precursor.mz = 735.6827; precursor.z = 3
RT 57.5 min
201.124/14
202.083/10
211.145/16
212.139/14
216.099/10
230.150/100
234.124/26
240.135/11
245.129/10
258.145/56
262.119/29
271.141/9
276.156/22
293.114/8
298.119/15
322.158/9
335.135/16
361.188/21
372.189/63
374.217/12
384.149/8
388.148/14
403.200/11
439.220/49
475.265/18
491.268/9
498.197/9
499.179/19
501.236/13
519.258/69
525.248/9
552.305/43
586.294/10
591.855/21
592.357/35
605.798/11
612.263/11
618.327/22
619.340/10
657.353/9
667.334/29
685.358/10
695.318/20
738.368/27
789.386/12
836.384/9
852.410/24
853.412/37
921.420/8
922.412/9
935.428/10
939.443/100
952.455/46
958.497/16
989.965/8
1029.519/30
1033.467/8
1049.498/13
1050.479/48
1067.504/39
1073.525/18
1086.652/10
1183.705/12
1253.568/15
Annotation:
mz,ion
276.156,y2+
439.220,y3+
552.305,y4+
667.334,y5+
738.368,y6+
852.410,y7+
939.443,y8+
1067.504,y9+
258.145,b2+
372.189,b3+
519.258,b4+
618.327,b5+
789.386,b7+
952.455,b8+
922.412,y8-NH3+
1049.498,y9-H2O+
1050.479,y9-NH3+
525.248,y9-H2O++
240.135,b2-H2O+
935.428,b8-NH3+
230.150,a2+
202.083,int. SN
216.099,int. QS
234.124,int. NF-CO
262.119,int. NF
271.141,int. VGN
293.114,int. YE
335.135,int. GNY
361.188,int. NFV
388.148,int. SNAD
Peptide: (cam)-SINFVGNYWQSNADLYEK (prob. 0.70); another sequence or form (prob. 0.30)

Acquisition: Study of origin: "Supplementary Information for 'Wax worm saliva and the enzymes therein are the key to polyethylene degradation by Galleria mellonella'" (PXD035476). The sample material stems from Galleria mellonella. Sample conditions: material: saliva; time: larva; medium: beeswax. enzyme=trypsin. The instrument was Q Exactive HF.